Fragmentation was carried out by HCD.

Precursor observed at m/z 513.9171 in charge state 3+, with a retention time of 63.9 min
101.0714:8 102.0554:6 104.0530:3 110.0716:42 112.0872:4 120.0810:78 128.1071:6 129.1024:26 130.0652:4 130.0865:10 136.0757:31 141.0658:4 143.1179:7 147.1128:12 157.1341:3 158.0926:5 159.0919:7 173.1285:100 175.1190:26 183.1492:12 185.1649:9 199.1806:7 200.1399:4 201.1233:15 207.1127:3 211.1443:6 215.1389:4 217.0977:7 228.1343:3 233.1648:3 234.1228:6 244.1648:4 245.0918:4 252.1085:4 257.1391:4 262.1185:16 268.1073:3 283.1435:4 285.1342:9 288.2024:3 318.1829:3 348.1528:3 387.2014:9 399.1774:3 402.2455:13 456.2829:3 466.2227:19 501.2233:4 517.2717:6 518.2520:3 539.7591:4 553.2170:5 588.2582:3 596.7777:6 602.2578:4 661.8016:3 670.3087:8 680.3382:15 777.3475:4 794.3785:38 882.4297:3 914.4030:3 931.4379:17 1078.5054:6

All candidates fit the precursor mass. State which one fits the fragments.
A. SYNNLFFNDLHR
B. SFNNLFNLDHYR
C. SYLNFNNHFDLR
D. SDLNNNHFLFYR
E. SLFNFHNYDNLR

E, which is SLFNFHNYDNLR.

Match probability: 99%
Fragment annotation: immonium H = 110.07; immonium R-NH3 = 112.09; immonium F = 120.08; immonium Y = 136.08; y1-NH3 = 158.09; a2 = 173.13; y1 = 175.12; internal NL-CO = 200.14; b2 = 201.12; internal NL = 228.13; internal FN-CO = 234.12; internal HN = 252.11; internal FH-CO = 257.14; internal FN = 262.12; internal FH = 285.13; y2 = 288.20; internal NFH = 399.18; y3 = 402.25; y7 2+ = 466.22; y4 = 517.27; y8 2+ = 539.76; y9 2+ = 596.78; y10-NH3 2+ = 661.80; y10 2+ = 670.31; y5 = 680.34; y6-NH3 = 777.35; y6 = 794.38; y7-NH3 = 914.40; y7 = 931.44; y8 = 1078.51